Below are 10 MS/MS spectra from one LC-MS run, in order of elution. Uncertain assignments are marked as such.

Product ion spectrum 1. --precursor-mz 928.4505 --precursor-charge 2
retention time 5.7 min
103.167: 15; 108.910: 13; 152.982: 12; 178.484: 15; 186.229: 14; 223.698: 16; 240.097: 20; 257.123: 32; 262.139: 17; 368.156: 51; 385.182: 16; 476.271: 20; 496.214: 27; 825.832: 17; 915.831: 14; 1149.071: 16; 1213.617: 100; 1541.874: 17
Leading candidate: EQQQQPQQQQQTIDK via the M+1 peak
Chance of being right: 60%
Peaks accounted for: 240.097 -> b2-H2O, 257.123 -> internal-QQ, 262.139 -> y2, 368.156 -> b3-H2O, 385.182 -> internal-QQQ, 476.271 -> y4, 496.214 -> b4-H2O, 1213.617 -> y10

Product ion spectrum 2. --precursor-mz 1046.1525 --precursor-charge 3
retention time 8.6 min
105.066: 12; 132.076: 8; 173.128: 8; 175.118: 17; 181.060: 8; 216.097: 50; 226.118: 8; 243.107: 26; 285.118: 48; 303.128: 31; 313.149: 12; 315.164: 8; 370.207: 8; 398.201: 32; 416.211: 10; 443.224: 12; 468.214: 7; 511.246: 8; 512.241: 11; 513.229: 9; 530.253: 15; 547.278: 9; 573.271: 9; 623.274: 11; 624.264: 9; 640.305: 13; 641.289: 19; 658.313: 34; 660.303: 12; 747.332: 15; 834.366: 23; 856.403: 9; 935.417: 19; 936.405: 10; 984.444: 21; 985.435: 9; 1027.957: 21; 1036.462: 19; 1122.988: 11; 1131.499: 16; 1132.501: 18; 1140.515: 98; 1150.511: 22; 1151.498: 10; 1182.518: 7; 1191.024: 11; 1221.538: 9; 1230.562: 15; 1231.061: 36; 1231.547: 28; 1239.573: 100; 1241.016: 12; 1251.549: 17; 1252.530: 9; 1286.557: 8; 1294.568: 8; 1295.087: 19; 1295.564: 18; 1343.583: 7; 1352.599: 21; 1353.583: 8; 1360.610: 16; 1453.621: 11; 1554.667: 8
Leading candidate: SQSINQPTPQSPTNTTTTTNTTSSSSSSHR via the M+1 peak
Chance of being right: 99%
Matched intensity: 76% | Stretches of unproven order: S1-Q2, P7-T8, P9-Q10, P12-T17, S26-H29
Peaks accounted for: 175.118 -> y1, 216.097 -> b2, 226.118 -> internal-QP, 243.107 -> internal-NQ, 285.118 -> b3-H2O, 303.128 -> b3, 313.149 -> internal-PQS, 315.164 -> internal-SIN, 398.201 -> b4-H2O, 416.211 -> b4, 443.224 -> internal-QSIN, 468.214 -> y9^2, 511.246 -> internal-PTPQS, 512.241 -> b5-H2O, 513.229 -> b5-NH3, 530.253 -> b5, 573.271 -> y5, 640.305 -> b6-H2O, 641.289 -> b6-NH3, 658.313 -> b6, 660.303 -> y6, 747.332 -> y7, 834.366 -> y8, 935.417 -> y9, 984.444 -> y19^2, 1027.957 -> y20^2, 1036.462 -> y10, 1132.501 -> y11-H2O, 1140.515 -> y22^2, 1150.511 -> y11, 1182.518 -> y23-NH3^2, 1230.562 -> y24-H2O^2, 1231.061 -> y24-NH3^2, 1239.573 -> y24^2, 1251.549 -> y12, 1295.087 -> y25-NH3^2, 1352.599 -> y13, 1360.610 -> y26^2

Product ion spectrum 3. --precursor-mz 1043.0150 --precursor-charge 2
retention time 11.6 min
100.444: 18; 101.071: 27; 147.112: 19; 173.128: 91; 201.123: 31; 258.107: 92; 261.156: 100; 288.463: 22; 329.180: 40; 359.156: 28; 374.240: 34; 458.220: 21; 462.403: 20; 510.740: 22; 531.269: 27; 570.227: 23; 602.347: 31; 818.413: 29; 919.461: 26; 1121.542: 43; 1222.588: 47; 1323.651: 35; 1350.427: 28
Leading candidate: SIQETTTTTTTTTDDIINK via the M+1 peak
Chance of being right: 99%
Matched intensity: 81% | Stretches of unproven order: S1-I2, T13-D14, D15-I16
Peaks accounted for: 101.071 -> imm Q, 147.112 -> y1, 173.128 -> a2, 201.123 -> b2, 258.107 -> internal-QE, 261.156 -> y2, 329.180 -> b3, 359.156 -> internal-QET, 374.240 -> y3, 458.220 -> b4, 602.347 -> y5, 818.413 -> y7, 919.461 -> y8, 1121.542 -> y10, 1222.588 -> y11, 1323.651 -> y12

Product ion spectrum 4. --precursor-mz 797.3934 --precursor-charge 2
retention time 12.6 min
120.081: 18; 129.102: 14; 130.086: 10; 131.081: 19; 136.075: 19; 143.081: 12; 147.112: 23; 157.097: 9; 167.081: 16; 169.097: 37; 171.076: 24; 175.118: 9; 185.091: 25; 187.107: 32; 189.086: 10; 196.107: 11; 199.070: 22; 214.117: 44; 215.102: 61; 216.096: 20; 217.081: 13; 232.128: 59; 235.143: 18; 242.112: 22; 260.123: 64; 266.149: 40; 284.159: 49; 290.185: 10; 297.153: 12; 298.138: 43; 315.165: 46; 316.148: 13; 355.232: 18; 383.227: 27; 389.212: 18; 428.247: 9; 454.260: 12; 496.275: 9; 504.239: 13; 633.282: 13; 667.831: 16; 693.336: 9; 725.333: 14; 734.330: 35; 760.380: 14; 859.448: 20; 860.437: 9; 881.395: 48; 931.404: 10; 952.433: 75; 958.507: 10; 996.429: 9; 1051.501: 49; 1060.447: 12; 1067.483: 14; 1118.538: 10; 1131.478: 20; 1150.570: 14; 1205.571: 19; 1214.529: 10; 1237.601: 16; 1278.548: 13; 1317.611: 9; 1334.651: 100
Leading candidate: (+57.02)-TTPSVVAFTEDNQK
Chance of being right: 45%
Peaks accounted for: 120.081 -> imm F, 129.102 -> y1-H2O, 130.086 -> y1-NH3, 131.081 -> a1, 147.112 -> y1, 157.097 -> internal-PS-CO, 167.081 -> internal-PS-H2O, 169.097 -> internal-SV-H2O, 185.091 -> internal-PS, 187.107 -> internal-SV, 232.128 -> a2, 242.112 -> b2-H2O, 260.123 -> b2, 266.149 -> internal-PSV-H2O, 284.159 -> internal-PSV, 383.227 -> internal-PSVV, 389.212 -> y3, 454.260 -> internal-PSVVA, 504.239 -> y4, 633.282 -> y5, 667.831 -> y12^2, 734.330 -> y6, 881.395 -> y7, 952.433 -> y8, 1051.501 -> y9, 1150.570 -> y10, 1205.571 -> b11, 1237.601 -> y11, 1334.651 -> y12

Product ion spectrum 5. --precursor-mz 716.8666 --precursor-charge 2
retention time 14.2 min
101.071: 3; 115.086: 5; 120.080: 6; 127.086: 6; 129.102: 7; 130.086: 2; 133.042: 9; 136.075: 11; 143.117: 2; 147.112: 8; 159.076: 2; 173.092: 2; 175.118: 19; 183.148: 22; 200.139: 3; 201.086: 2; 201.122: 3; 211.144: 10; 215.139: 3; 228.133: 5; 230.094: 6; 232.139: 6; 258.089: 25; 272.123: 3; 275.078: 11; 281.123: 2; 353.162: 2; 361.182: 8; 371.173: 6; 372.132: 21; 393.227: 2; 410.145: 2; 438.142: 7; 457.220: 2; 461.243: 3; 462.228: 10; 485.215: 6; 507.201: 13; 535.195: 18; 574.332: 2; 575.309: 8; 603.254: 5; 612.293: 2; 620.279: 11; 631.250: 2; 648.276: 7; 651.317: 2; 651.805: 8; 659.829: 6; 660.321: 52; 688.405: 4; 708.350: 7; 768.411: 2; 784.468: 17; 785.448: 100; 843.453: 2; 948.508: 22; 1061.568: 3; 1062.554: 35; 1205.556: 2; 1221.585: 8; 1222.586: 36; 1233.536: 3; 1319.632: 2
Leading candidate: LPC(+57.02)NYPLLTGQ(+0.98)R
Chance of being right: 98%
Matched intensity: 78% | Stretches of unproven order: P6-L7, G10-Q11
Peaks accounted for: 133.042 -> imm C(cam), 136.075 -> imm Y, 159.076 -> internal-TG, 175.118 -> y1, 183.148 -> a2, 211.144 -> b2, 215.139 -> internal-LT, 230.094 -> internal-PC(+57.02)-CO, 258.089 -> internal-PC(+57.02), 275.078 -> internal-C(+57.02)N, 353.162 -> b3-H2O, 361.182 -> y3, 371.173 -> b3, 372.132 -> internal-PC(+57.02)N, 393.227 -> y7^2, 438.142 -> internal-C(+57.02)NY, 457.220 -> a4, 462.228 -> y4, 485.215 -> b4, 535.195 -> internal-PC(+57.02)NY, 575.309 -> y5, 620.279 -> a5, 631.250 -> b5-NH3, 648.276 -> b5, 651.317 -> y11-H2O^2, 651.805 -> y11-NH3^2, 660.321 -> y11^2, 708.350 -> prec-NH3^2, 785.448 -> y7, 948.508 -> y8, 1062.554 -> y9, 1205.556 -> y10-NH3, 1222.586 -> y10, 1319.632 -> y11

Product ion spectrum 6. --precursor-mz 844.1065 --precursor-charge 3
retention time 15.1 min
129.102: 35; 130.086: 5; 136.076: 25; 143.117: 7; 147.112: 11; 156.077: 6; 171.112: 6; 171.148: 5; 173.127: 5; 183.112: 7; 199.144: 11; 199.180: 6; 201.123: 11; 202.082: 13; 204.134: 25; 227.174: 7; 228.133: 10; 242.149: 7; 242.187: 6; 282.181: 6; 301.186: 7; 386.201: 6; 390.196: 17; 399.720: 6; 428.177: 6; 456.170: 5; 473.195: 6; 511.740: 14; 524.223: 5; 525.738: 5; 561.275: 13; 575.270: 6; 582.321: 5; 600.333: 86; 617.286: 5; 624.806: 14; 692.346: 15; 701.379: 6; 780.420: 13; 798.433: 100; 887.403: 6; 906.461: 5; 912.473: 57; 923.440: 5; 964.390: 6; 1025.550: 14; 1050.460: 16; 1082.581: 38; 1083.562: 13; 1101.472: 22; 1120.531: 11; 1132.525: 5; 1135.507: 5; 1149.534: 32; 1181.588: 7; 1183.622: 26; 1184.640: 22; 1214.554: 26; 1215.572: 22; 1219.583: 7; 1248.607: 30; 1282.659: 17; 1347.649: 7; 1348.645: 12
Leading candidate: LKETEN(+0.98)GNYVVVTGINPTPLGEGK
Chance of being right: 80%
Could also be: LKETENGN(+0.98)YVVVTGINPTPLGEGK [15%]
Positional isomers that this scan does not fully resolve.
Peaks accounted for for the leading candidate: 129.102 -> y1-H2O, 130.086 -> y1-NH3, 136.076 -> imm Y, 143.117 -> internal-GI-CO, 147.112 -> y1, 171.112 -> internal-GI, 171.148 -> internal-VV-CO, 173.127 -> internal-VT-CO, 183.112 -> internal-VT-H2O, 199.144 -> internal-VV, 201.123 -> internal-VT, 204.134 -> y2, 228.133 -> internal-IN, 242.187 -> b2, 386.201 -> internal-TGIN, 390.196 -> y4, 399.720 -> y8^2, 525.738 -> b9^2, 575.270 -> b10^2, 582.321 -> y6-H2O, 600.333 -> y6, 624.806 -> b11^2, 701.379 -> y7, 780.420 -> y8-H2O, 798.433 -> y8, 887.403 -> b8, 906.461 -> b17-H2O^2, 912.473 -> y9, 1025.550 -> y10, 1050.460 -> b9, 1082.581 -> y11, 1149.534 -> b10, 1183.622 -> y12, 1248.607 -> b11

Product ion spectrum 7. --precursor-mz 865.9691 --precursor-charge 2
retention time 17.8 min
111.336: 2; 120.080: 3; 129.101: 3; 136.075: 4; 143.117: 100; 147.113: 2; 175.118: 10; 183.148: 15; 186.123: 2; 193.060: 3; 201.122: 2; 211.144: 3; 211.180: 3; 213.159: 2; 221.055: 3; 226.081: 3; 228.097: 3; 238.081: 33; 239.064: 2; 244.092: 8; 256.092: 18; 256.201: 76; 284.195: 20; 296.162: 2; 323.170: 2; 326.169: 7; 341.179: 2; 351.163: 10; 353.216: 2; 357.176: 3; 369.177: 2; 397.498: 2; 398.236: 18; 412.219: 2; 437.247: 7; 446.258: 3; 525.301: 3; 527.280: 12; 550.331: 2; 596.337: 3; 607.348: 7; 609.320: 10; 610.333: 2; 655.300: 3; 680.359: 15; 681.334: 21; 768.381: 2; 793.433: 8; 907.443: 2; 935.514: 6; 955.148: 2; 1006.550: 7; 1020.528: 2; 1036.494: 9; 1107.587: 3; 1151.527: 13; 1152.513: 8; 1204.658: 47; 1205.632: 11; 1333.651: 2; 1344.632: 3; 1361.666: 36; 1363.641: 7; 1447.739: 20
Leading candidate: (+57.02)-IINEPTAAAIAYGLEK
Chance of being right: 70%
Peaks accounted for: 129.101 -> y1-H2O, 136.075 -> imm Y, 143.117 -> a1, 147.113 -> y1, 226.081 -> internal-NE-H2O, 244.092 -> internal-NE, 256.201 -> a2, 284.195 -> b2, 341.179 -> internal-PTAA, 357.176 -> internal-INE, 398.236 -> b3, 412.219 -> internal-PTAAA, 446.258 -> y4, 525.301 -> internal-PTAAAI, 527.280 -> b4, 609.320 -> y5, 680.359 -> y6, 793.433 -> y7, 935.514 -> y9, 1006.550 -> y10, 1107.587 -> y11, 1204.658 -> y12, 1447.739 -> y14

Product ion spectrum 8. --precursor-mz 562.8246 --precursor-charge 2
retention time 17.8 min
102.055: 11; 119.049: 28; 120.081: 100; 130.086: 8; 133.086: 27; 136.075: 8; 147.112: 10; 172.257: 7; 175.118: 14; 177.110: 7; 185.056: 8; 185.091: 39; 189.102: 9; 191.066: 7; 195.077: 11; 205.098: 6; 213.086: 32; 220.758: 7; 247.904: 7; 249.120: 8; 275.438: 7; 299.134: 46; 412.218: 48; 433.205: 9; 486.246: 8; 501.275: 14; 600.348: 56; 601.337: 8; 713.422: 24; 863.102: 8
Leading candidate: (+27.99)-GVNLLVATPGR
Chance of being right: 85%
Matched intensity: 41% | Stretches of unproven order: G1-V2, A7-G10
Peaks accounted for: 175.118 -> y1, 185.091 -> b2, 299.134 -> b3, 412.218 -> b4, 501.275 -> y5, 600.348 -> y6, 713.422 -> y7

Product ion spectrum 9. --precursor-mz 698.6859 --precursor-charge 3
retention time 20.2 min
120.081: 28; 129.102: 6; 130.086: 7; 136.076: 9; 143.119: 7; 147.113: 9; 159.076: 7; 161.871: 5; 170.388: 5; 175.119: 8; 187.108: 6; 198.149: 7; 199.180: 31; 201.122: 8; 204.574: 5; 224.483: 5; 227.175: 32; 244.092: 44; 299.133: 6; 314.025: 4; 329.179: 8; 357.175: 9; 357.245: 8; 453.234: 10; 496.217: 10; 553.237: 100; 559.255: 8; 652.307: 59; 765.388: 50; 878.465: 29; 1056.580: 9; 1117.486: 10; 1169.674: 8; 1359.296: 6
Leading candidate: DAGLSTSEINEVILVGGM(+31.99)TR
Chance of being right: 35%
Peaks accounted for: 159.076 -> a2, 175.119 -> y1, 199.180 -> internal-IL-CO, 201.122 -> internal-LS, 227.175 -> internal-IL, 244.092 -> b3, 329.179 -> a4, 357.175 -> b4, 496.217 -> y4, 553.237 -> y5, 652.307 -> y6, 765.388 -> y7, 878.465 -> y8, 1117.486 -> b11

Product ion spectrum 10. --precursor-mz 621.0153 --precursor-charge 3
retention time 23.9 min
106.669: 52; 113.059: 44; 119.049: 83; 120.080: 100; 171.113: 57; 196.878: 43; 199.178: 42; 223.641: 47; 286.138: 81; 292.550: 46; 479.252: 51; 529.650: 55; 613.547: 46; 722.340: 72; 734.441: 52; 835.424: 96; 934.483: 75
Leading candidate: VADIVGLSAVVIQDFNAK via the M+2 peak
Chance of being right: 90%
Matched intensity: 51% | Stretches of unproven order: V1-A2, I4-V10, Q13-D14, F15-K18
Peaks accounted for: 120.080 -> imm F, 171.113 -> b2, 286.138 -> b3, 479.252 -> y4, 722.340 -> y6, 835.424 -> y7, 934.483 -> y8

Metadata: Species in the dataset: Dictyostelium discoideum and Salmonella enterica subsp. enterica serovar Typhimurium str. 14028S. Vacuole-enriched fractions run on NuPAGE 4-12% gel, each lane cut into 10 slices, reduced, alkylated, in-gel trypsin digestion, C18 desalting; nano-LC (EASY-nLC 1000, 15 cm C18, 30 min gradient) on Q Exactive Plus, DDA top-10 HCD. Recorded for this sample: fraction: gel slice 4. The sample was digested using trypsin. These are HCD spectra.